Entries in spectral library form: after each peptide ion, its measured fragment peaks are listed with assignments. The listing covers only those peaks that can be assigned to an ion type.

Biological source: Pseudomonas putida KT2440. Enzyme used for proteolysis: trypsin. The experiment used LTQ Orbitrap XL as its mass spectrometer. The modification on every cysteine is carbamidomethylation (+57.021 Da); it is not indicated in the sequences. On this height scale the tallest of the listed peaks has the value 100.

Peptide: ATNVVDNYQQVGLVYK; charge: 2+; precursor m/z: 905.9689
129.102	11	y1-H2O
147.113	20	y1
186.123	30	internal NV-CO
214.120	11	internal NV
269.124	47	b3-H2O
287.135	98	b3
310.176	58	y2
358.208	76	a4
386.203	82	b4
409.245	24	y3
579.349	71	y5
678.413	22	y6
934.530	28	y8
1097.599	13	y9
1211.644	29	y10
1326.663	100	y11
1425.733	89	y12
Probability correct: 99%

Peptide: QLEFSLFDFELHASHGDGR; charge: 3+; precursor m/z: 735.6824
209.102	9	internal HA
214.155	52	a2
225.123	10	b2-NH3
232.140	100	y2
354.162	22	b3-NH3
613.289	9	y11(2+)
628.277	45	y6
670.795	9	y12(2+)
699.316	59	y7
729.678	55	parent-H2O(3+)
744.330	58	y13(2+)
800.873	21	y14(2+)
836.370	55	y8
844.387	54	y15(2+)
917.927	21	y16(2+)
982.449	22	y17(2+)
Probability correct: 99%

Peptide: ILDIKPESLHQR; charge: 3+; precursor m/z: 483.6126
110.071	2	imm. H
175.118	4	y1
199.180	46	a2
201.123	9	internal SL
227.176	8	b2
229.119	4	internal LD
242.185	7	internal IK
303.179	2	y2
342.204	4	b3
433.726	20	y7(2+)
440.236	2	y3
445.915	2	y11(3+)
497.775	30	y8(2+)
554.317	13	y9(2+)
611.828	23	y10(2+)
640.356	4	y5
668.370	20	y11(2+)
866.447	100	y7
Probability correct: 99%